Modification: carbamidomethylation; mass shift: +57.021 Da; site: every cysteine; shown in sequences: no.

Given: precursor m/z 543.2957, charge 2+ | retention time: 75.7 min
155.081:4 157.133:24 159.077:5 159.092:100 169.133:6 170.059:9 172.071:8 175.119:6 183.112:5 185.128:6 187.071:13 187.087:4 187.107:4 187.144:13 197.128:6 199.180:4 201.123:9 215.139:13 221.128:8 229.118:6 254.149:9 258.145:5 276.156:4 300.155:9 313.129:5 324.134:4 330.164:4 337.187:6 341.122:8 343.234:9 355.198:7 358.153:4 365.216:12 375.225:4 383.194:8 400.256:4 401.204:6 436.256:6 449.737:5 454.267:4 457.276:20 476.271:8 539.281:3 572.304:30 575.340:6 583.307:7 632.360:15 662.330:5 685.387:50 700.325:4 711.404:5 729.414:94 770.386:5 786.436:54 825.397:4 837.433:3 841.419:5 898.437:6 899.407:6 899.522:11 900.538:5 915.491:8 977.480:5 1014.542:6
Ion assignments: 343.234: y3 +PVK, 400.256: y4 +G, 457.276: y5 +G, 572.304: y6 +D, 685.387: y7 +L, 786.436: y8 +T, 899.522: y9 +L, 1014.542: y10 +D, 187.071: b2 +AD, 300.155: b3 +L, 401.204: b4 +T, 383.194: b4-H2O, 159.077: a2, 254.149: int GPV, 330.164: int DLT
Peptide call: ADLTLDGGPVK
Reliability: high
Mods: none
Chemical formula: C47H80N12O17
Calculated monoisotopic mass: 1084.5764 Da
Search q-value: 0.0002
Protein: Uncharacterized protein aq_aa17 (aq_aa17, O66408)
Residues: 216-226
Neutral mass: 1084.577 Da

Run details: Derived from Aquifex aeolicus. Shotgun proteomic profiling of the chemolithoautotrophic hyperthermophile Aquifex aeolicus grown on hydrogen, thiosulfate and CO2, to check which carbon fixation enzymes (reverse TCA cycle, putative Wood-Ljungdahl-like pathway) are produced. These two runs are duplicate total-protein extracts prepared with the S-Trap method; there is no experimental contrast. Sample conditions: strain: VF5; material: cells; medium: SME mineral medium with thiosulfate under H2/CO2; time: late exponential phase; extract: total protein extract (5% SDS), S-Trap digestion. Digested with trypsin. Fragmentation by HCD; spectra measured on Q Exactive.